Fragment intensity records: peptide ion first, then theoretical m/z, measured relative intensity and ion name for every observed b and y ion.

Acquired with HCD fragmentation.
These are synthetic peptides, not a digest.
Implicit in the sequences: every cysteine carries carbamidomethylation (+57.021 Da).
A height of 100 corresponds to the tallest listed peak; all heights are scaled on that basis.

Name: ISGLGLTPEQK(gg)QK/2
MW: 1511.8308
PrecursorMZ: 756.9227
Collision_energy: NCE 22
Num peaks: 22
147.113 3 y1+
201.123 2 b2+
258.145 7 b3+
275.171 2 y2+
371.229 9 b4+
428.250 14 b5+
436.235 2 y6++
486.759 2 y7++
517.309 2 y3+
541.334 17 b6+
571.812 7 y9++
628.354 6 y10++
642.382 20 b7+
645.368 3 y4+
656.865 18 y11++
700.381 12 y12++
871.463 100 y6+
972.511 57 y7+
1085.595 11 y8+
1142.616 32 y9+
1238.674 3 b11+
1366.733 3 b12+

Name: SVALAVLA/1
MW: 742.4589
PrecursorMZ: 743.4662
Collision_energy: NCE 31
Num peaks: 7
187.108 14 b2+
203.139 9 y2+
258.145 74 b3+
302.207 5 y3+
371.229 50 b4+
442.266 100 b5+
541.334 32 b6+

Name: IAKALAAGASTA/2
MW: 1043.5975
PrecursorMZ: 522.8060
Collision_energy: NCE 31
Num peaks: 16
185.128 32 b2+
191.103 100 y2+
278.135 21 y3+
313.223 9 b3+
348.724 10 b8++
427.758 13 b10++
477.230 8 y6+
497.345 30 b5+
548.267 15 y7+
568.382 27 b6+
639.419 27 b7+
696.440 40 b8+
767.477 52 b9+
854.509 35 b10+
860.484 21 y10+
931.521 11 y11+

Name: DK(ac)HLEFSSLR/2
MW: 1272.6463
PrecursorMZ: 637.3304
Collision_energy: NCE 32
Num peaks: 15
175.119 12 y1+
286.140 11 b2+
288.203 2 y2+
375.235 4 y3+
423.199 48 b3+
462.267 12 y4+
494.764 100 y8++
536.283 13 b4+
579.817 34 y9++
609.336 34 y5+
665.325 10 b5+
738.378 72 y6+
812.394 3 b6+
851.462 83 y7+
988.521 48 y8+

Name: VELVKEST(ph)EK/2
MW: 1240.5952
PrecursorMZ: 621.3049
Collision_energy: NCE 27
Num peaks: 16
147.113 28 y1+
229.118 100 b2+
276.155 28 y2+
342.202 68 b3+
401.173 4 y6++
441.271 23 b4+
507.249 65 y8++
544.201 7 y4+
571.771 16 y9++
673.244 17 y5+
698.408 20 b6+
785.440 10 b7+
801.339 50 y6+
900.407 37 y7+
966.454 6 b8+
1013.491 43 y8+

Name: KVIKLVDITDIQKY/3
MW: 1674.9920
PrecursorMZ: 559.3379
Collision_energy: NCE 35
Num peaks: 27
182.081 62 y1+
228.171 12 b2+
310.176 100 y2+
341.255 41 b3+
384.200 6 y6++
398.768 34 b7++
438.235 28 y3+
455.310 6 b8++
469.350 19 b4+
505.834 9 b9++
551.319 28 y4+
563.348 62 b10++
582.434 16 b5+
666.346 50 y5+
681.502 22 b6+
683.919 6 b12++
724.922 9 y12++
767.393 81 y6+
774.456 9 y13++
796.529 44 b7+
880.477 19 y7+
909.613 12 b8+
995.504 31 y8+
1094.573 9 y9+
1125.688 31 b10+
1207.657 9 y10+
1238.772 6 b11+

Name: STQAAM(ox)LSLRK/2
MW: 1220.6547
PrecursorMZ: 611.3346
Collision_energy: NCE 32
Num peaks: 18
147.113 35 y1+
189.087 30 b2+
303.214 18 y2+
317.146 38 b3+
382.228 8 y6++
388.183 41 b4+
416.298 17 y3+
417.747 6 y7++
453.266 15 y8++
459.220 8 b5+
503.330 58 y4+
517.295 28 y9++
567.819 14 y10++
616.414 48 y5+
763.449 46 y6+
834.487 86 y7+
905.524 100 y8+
1033.582 34 y9+